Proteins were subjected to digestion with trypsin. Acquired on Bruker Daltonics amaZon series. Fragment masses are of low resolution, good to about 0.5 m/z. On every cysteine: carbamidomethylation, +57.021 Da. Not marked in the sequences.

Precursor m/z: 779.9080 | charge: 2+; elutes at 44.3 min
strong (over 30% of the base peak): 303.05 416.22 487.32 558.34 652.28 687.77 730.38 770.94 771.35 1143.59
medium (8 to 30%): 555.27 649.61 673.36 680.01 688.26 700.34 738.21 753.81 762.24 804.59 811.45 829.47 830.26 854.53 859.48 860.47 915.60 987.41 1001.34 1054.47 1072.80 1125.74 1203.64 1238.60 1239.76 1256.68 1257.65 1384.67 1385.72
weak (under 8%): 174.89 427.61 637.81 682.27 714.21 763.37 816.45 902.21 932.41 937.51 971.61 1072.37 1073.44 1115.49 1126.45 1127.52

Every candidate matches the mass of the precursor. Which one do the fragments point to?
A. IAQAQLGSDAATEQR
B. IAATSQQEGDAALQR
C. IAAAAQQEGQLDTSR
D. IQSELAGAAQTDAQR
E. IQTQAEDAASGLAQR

B, namely IAATSQQEGDAALQR. Counting the matched b and y ions gives 7 for A, 19 for B, 4 for C, 5 for D and 6 for E.

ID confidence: high
Matched peaks: 303.05 [y2], 416.22 [y3], 487.32 [y4], 558.34 [y5], 673.36 [y6], 730.38 [y7], 859.48 [y8], 987.41 [y9], 652.28 [y12²⁺], 687.77 [y13²⁺], 700.34 [b7], 829.47 [b8], 1001.34 [b10], 1072.37 [b11], 1143.59 [b12], 1256.68 [b13], 1384.67 [b14], 555.27 [b6-NH3], 682.27 [b7-H2O], 811.45 [b8-H2O], 1054.47 [b11-H2O], 1126.45 [b12-NH3], 1238.60 [b13-H2O], 771.35 [precursor-H2O²⁺], 1127.52 [b12-NH3 M+1], 1239.76 [b13-H2O M+1], 1385.72 [b14 M+1]